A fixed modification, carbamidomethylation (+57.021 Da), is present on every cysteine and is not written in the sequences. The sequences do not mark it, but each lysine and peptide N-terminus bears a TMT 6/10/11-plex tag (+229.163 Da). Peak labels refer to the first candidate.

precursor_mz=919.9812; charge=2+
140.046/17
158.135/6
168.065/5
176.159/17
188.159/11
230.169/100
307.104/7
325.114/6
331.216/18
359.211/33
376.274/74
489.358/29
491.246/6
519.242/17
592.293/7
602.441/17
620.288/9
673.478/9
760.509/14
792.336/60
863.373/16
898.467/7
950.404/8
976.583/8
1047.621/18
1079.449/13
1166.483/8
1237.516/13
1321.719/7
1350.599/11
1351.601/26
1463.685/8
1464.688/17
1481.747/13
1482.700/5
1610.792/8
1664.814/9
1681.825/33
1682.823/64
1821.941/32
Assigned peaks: y1 +K 376.27, y2 +L 489.36, y3 +L 602.44, y4 +A 673.48, y5 +S 760.51, y7 +SE 976.58, y8 +A 1047.62, b1 +E 359.21, b2 +C 519.24, b3 +T 620.29, b5 +GD 792.34, b6 +A 863.37, b7 +S 950.40, b8 +E 1079.45, b9 +S 1166.48, b10 +A 1237.52, b11 +L 1350.60, b12 +L 1463.69, a1 331.22, a2 491.25, a3 592.29, cleaved tag 230.17
Interpretation: ECTGDASESALLK
ID confidence: very high
PTMs: only the fixed ones; Theoretical neutral mass: 1837.9497 Da; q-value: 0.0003; Source protein: Sodium/potassium-transporting ATPase subunit alpha (NEMVEDRAFT_v1g186331, A7S6M1); Residues: 474-486; Neutral mass: 1837.948 Da; Stretches of unproven order: G4-D5

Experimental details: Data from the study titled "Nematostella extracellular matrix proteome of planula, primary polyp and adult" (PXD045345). The sample is from Nematostella vectensis. Sample details: material: decellularized mesoglea (extracellular matrix). The protease here was trypsin. Instrument used: Q Exactive.